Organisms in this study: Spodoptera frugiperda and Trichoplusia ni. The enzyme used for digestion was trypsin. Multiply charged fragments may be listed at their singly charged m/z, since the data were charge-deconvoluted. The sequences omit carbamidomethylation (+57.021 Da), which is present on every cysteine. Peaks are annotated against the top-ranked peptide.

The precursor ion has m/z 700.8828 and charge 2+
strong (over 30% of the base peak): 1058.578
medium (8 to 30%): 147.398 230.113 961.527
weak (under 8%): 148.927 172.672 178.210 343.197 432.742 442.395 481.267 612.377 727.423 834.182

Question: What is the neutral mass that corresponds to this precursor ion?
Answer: Take the m/z, subtract 1.00728, multiply what remains by 2, and you get 1399.751 Da.

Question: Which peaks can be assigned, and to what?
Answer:
- 612.38: y6
- 727.42: y7
- 432.74: y8^2
- 961.53: y9
- 481.27: y9^2
- 1058.58: y10
- 230.11: b2
- 343.20: b3

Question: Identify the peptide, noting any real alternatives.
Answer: TQLPPHDVAPAVR
Probability correct: 99%